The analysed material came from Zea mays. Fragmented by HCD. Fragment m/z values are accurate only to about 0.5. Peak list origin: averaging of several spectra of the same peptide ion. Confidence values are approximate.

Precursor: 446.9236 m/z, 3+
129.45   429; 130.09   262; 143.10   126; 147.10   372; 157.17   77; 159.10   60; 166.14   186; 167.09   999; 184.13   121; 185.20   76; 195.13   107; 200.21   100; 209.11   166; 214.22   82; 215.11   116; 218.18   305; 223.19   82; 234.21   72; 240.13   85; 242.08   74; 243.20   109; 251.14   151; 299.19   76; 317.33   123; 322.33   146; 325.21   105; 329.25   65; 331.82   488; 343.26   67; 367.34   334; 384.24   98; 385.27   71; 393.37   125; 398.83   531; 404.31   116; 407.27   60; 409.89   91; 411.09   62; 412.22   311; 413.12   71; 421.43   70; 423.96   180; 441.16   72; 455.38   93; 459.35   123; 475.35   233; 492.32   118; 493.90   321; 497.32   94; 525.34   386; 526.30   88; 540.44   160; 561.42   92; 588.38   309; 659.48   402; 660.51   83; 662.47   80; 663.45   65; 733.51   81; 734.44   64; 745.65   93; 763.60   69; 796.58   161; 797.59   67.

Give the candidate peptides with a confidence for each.
QMGLIHAIASVAK, 99%

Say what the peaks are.
mz,ion
147.10,y1
200.21,y2-18
218.18,y2
242.08,b2-18
317.33,y3
331.82,b6-18(2+)
367.34,b7-18(2+)
398.83,y8(2+)
404.31,y4
412.22,b4-18
413.12,b4-18+i
423.96,b8-18(2+)
441.16,precursor-18(3+)
455.38,y9(2+)
459.35,b9-18(2+)
475.35,y5
525.34,b5-18
540.44,y11(2+)
561.42,b11(2+)
588.38,y6
659.48,y7
660.51,y7+i
796.58,y8
797.59,y8+i

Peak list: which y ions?
y1, y2, y3, y4, y5, y6, y7, y8, y9 and y11.

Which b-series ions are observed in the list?
b11.

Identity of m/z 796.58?
m/z 796.58 is assigned as y8, that is, the last 8 residues (HAIASVAK), charge 1+.